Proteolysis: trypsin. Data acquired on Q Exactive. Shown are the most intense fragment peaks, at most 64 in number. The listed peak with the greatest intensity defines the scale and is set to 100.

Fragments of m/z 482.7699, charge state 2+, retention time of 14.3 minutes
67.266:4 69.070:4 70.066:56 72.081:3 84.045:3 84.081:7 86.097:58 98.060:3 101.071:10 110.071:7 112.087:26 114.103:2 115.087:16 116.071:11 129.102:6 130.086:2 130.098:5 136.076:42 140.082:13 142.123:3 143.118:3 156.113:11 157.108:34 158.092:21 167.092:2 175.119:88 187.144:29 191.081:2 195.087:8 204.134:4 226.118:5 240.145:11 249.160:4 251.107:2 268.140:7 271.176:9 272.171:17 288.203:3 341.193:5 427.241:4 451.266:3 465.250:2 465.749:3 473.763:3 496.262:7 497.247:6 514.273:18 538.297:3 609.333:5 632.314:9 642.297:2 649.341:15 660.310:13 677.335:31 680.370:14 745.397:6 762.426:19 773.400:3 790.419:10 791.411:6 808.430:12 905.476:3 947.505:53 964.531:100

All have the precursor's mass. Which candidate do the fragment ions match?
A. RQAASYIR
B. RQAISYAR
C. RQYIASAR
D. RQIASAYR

A - RQAASYIR. Matches (b and y ions) = 11 for A, 5 for B, 4 for C and 4 for D.

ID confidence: almost certain
Peak annotations: 964.531 -> precursor | 175.119 -> y1 | 86.097 -> L/I immonium | 136.076 -> Y immonium | 157.108 -> y1-H2O | 677.335 -> b6 | 112.087 -> R-NH3 immonium | 158.092 -> y1-NH3 | 762.426 -> a7 | 514.273 -> b5 | 649.341 -> a6 | 680.370 -> y6 | 660.310 -> b6-NH3 | 808.430 -> y7 | 790.419 -> b7 | 101.071 -> Q immonium | 271.176 -> y2-NH3 | 496.262 -> b5-H2O | 268.140 -> b2-NH3 | 497.247 -> b5-NH3 | 609.333 -> y5 | 427.241 -> b4 | 84.045 -> Q-NH3 immonium | 473.763 -> precursor-H2O++ | 288.203 -> y2 | 538.297 -> y4 | 773.400 -> b7-NH3 | 451.266 -> y3